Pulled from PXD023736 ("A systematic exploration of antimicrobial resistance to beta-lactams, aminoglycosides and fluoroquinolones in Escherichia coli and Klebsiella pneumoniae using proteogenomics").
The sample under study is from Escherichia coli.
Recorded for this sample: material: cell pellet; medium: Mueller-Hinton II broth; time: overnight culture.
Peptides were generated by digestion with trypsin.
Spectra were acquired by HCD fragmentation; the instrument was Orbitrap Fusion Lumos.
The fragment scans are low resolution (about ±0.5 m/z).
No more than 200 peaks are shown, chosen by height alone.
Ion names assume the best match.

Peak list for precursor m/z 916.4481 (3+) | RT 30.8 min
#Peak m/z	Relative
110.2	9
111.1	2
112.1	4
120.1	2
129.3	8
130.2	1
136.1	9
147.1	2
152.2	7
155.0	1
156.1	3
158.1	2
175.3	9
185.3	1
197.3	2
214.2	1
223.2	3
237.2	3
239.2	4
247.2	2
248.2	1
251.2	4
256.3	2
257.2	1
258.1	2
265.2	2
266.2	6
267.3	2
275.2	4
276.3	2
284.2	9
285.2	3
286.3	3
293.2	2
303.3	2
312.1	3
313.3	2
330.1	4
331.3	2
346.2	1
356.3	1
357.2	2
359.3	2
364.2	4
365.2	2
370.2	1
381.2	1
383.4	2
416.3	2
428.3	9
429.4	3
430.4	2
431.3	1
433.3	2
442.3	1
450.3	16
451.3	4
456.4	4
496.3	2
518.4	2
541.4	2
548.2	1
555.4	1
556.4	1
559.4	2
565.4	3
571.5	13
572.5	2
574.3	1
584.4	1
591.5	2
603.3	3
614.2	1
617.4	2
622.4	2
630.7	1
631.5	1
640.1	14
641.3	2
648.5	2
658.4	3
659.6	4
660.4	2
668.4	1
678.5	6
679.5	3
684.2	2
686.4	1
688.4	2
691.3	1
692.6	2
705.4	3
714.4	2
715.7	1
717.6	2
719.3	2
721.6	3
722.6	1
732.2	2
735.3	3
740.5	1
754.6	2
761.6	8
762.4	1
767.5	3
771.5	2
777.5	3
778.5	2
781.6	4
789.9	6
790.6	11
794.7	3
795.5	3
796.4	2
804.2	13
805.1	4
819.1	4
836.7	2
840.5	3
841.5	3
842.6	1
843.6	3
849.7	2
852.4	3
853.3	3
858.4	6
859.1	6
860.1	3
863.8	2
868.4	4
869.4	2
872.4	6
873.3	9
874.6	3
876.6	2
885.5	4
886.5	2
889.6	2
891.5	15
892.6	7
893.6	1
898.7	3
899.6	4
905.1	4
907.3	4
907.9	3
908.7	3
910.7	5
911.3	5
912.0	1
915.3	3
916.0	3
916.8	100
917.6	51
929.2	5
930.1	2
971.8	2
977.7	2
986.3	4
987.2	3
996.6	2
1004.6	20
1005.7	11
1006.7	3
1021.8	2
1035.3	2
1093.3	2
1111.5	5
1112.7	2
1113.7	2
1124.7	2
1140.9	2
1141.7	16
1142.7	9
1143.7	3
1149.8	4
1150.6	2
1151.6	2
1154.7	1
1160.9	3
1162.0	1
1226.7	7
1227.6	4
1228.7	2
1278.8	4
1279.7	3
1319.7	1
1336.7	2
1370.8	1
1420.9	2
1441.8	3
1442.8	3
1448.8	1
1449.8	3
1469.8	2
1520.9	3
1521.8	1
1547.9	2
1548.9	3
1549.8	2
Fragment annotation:
y1 +R 175.3
y2 +Q 303.3
y2++ 152.2
y3 +F 450.3
y4 +D 565.4
y5 +L 678.5
y6 +V 777.5
y7 +N 891.5
y8 +L 1004.6
y9 +H 1141.7
y9++ 571.5
y10 +H 1278.8
y10++ 640.1
y13++ +SGV 761.6
y14++ +D 819.1
y15++ +D 876.6
y20++ 1160.9
b2 +VR 256.3
b4 +GD 428.3
b7 +YGG 705.4
b8 +Y 868.4
b9 +K 996.6
b10 +D 1111.5
b10++ 556.4
b11 +D 1226.7
b13 +SG 1370.8
b14 +V 1469.8
b15++ +H 804.2
b16++ +H 872.4
b17++ +L 929.2
b18++ +N 986.3
b21++ +VLD 1149.8
y1-NH3 158.1
y2-NH3 286.3
y3-NH3 433.3
y9-NH3 1124.7
b2-NH3 239.2
b5-NH3 574.3
b7-NH3 688.4
imm H 110.2
imm F 120.1
imm Y 136.1
b4 iso1 429.4
y3 iso1 451.3
y5 iso1 679.5
b8 iso1 869.4
y7 iso1 892.6
y8 iso1 1005.7
b10 iso1 1112.7
y9 iso1 1142.7
b11 iso1 1227.6
y10 iso1 1279.7
Top candidate: VRGDYGGYKDDSGVHHLNVLDFQR - very strong, 99%
PTMs: none
Chemical formula: C120H179N37O38
Monoisotopic mass: 2746.3212 Da
Precursor mass error: +0.5 ppm
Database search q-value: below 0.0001
Protein: 1,4-dihydroxy-2-naphthoyl-CoA synthase (menB, P0ABU0)
Organism: Escherichia coli